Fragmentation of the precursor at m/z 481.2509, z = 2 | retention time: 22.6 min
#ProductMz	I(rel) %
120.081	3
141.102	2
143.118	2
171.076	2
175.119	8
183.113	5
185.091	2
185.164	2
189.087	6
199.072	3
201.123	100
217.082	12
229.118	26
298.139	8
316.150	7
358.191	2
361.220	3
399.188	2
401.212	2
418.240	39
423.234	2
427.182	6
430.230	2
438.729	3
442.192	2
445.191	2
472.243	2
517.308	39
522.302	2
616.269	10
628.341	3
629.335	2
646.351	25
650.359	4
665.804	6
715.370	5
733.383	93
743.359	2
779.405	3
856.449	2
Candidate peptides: {"DLSEVGSVR": "high, 99%"}
Chemical formula: C39H68N12O16; Matched intensity: 86%; Cleavages seen: 6 of 8; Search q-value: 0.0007
Fragment assignments: y1+ = 175.119; SE-CO internal = 189.087; SE-H2O internal = 199.072; a2+ = 201.123; SE internal = 217.082; b2+ = 229.118; b3-H2O+ = 298.139; b3+ = 316.150; y7-H2O++ = 358.191; y3+ = 361.220; y4-NH3+ = 401.212; y4+ = 418.240; b4-H2O+ = 427.182; b4+ = 445.191; precursor-H2O++ = 472.243; y5+ = 517.308; y6-H2O+ = 628.341; y6+ = 646.351; y7-H2O+ = 715.370; y7+ = 733.383

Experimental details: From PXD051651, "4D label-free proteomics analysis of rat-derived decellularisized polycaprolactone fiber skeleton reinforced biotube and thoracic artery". organism=Rattus norvegicus. Protein digestion was performed with trypsin. Fragmentation was carried out by HCD, with Orbitrap Fusion as the instrument.